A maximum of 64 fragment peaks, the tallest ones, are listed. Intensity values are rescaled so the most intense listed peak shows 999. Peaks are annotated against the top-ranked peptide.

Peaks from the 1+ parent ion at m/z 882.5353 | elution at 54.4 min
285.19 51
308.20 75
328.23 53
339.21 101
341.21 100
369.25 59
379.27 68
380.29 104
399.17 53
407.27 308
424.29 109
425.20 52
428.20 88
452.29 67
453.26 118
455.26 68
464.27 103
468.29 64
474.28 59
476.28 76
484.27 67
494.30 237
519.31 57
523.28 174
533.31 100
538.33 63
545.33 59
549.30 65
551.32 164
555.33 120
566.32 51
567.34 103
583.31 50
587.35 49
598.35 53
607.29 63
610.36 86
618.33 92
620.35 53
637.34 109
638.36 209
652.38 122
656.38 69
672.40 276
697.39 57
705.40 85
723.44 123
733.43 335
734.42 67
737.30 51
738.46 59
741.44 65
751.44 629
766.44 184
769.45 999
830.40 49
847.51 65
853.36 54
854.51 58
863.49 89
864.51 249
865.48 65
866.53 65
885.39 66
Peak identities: b3 308.20, a4 379.27, b4 407.27, y5 476.28, b5 494.30, b6-H2O 533.31, b6 551.32, a7 610.36, b7-H2O 620.35, b7 638.36, y7 672.40, a8 723.44, b8-H2O 733.43, b8-H2O isotope 734.42, b8 751.44, y8 769.45, prec-H2O 864.51
Best candidate: LPPVSGSII (confidence 0.99)
Monoisotopic mass: 881.5222 Da | Bonds covered: 8 of 8

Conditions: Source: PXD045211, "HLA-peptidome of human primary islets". The sample derives from Homo sapiens. Experimental condition: material: pancreatic islets; clinical group: non-diabetic donor; treatment: none (untreated); extract: HLA class I-bound peptides (W6/32 immunoprecipitation). No digest: the peptides were measured without adding a protease. Run on timsTOF SCP.